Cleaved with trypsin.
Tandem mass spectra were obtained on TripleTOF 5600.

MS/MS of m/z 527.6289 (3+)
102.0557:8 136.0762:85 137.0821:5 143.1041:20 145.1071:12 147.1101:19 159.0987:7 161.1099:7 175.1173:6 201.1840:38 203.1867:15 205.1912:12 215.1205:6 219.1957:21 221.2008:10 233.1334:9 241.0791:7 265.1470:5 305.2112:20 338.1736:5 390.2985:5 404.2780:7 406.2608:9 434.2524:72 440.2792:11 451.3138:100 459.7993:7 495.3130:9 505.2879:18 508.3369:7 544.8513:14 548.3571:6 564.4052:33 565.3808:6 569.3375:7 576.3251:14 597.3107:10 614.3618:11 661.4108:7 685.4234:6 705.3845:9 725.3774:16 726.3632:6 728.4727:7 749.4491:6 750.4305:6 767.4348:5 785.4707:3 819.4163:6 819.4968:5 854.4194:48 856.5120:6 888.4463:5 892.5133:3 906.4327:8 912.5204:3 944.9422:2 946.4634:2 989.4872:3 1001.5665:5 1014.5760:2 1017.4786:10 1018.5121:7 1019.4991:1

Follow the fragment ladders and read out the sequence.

The precursor at m/z 527.6289 with charge 3+ has a neutral mass of 1579.865 Da.

The y series is read from the C-terminus and starts from water plus a proton (19.018):
y1 451.3138: +432.2960 = K(+304.21)
y2 564.4052: +113.0914 = L/I
y4 856.5120: +292.1068 = a gap consistent with E + Y
Gap from the last y ion to MH+: 724.36 = a gap that this step does not resolve

The b ions, taken from the N-terminus, build up from a proton (1.007):
b1 434.2524: +433.2451 = E with the terminal +304.21
b2 597.3107: +163.0583 = Y
b3 725.3774: +128.0667 = Q
b4 854.4194: +129.0420 = E
b5 1017.4786: +163.0592 = Y
What is left from the last b ion to MH+ less water: 545.38 = a gap consistent with K(+304.21) + L/I

The peptide comes out as (+304.21)-EYQEYLK(+304.21), calculated mass 1579.871 Da. The mass differences alone cannot distinguish L from I.

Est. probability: 99%
Ions assigned:
  451.31 y1+
  564.41 y2+
  856.51 y4+
  434.25 b1+
  597.31 b2+
  725.38 b3+
  854.42 b4+
  1017.48 b5+
  406.26 a1+
  989.49 a5+
  102.06 immonium E
  136.08 immonium Y
  305.21 whole tag